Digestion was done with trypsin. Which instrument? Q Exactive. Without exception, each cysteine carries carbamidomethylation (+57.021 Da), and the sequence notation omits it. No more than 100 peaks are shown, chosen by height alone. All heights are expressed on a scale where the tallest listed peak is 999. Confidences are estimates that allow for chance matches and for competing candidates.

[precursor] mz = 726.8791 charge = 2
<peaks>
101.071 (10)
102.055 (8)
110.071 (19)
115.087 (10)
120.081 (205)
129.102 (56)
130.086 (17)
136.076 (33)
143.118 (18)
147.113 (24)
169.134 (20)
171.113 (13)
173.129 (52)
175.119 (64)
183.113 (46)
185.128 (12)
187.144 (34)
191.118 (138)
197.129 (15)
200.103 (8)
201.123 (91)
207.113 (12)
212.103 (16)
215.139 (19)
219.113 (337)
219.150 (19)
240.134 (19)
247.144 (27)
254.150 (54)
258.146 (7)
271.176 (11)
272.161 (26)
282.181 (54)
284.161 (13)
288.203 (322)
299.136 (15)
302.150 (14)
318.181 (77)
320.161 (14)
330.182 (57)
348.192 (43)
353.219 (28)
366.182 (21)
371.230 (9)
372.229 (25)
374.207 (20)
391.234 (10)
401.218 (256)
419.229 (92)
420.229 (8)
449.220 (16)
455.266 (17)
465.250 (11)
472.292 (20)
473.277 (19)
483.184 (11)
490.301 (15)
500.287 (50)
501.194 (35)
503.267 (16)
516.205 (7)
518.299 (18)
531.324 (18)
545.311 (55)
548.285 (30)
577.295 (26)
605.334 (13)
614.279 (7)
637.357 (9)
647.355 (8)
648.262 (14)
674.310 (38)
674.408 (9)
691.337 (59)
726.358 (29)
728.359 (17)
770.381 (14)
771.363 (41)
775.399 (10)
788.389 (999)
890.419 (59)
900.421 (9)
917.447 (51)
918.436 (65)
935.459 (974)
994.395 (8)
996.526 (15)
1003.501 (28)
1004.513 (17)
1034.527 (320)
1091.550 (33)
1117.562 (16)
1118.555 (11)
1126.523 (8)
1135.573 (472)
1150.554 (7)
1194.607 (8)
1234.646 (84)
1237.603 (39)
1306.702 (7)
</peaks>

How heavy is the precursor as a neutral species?
1451.744 Da. Working: subtract the proton mass 1.00728 from the m/z, then multiply by 2.

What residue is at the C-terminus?
Arginine [R].

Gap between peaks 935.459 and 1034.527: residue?
The interval measures 99.068 and matches valine (V), residue mass 99.068.

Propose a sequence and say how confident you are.
FAVTVFPNSSDLR
Assignment confidence: 99%

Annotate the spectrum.
m/z 120.081: imm(F)
m/z 143.118: int(AV-CO)
m/z 171.113: int(AV)
m/z 173.129: int(VT-CO)
m/z 175.119: y1
m/z 183.113: int(VT-H2O)
m/z 191.118: a2
m/z 201.123: int(VT)
m/z 212.103: int(PN)
m/z 219.113: b2
m/z 219.150: int(VF-CO)
m/z 247.144: int(VF)
m/z 254.150: int(AVT-H2O)
m/z 271.176: y2-NH3
m/z 272.161: int(AVT)
m/z 288.203: y2
m/z 299.136: int(PNS)
m/z 318.181: b3
m/z 330.182: int(TVF-H2O)
m/z 348.192: int(TVF)
m/z 371.230: int(AVTV)
m/z 391.234: a4
m/z 401.218: b4-H2O
m/z 419.229: b4
m/z 420.229: b4 iso1
m/z 490.301: a5
m/z 500.287: b5-H2O
m/z 501.194: int(PNSSD)
m/z 518.299: b5
m/z 577.295: y5
m/z 614.279: int(PNSSDL)
m/z 647.355: b6-H2O
m/z 674.310: y6-NH3
m/z 691.337: y6
m/z 770.381: y7-H2O
m/z 771.363: y7-NH3
m/z 788.389: y7
m/z 917.447: y8-H2O
m/z 918.436: y8-NH3
m/z 935.459: y8
m/z 1034.527: y9
m/z 1117.562: y10-H2O
m/z 1135.573: y10
m/z 1234.646: y11

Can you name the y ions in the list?
y1, y2, y5, y6, y7, y8, y9, y10 and y11.

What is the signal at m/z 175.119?
The ion y1 accounts for m/z 175.119: the last residue (R), charge 1+.

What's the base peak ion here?
The peak at m/z 788.389 is y7: the last 7 residues (PNSSDLR), charge 1+.

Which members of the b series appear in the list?
b2, b3, b4 and b5.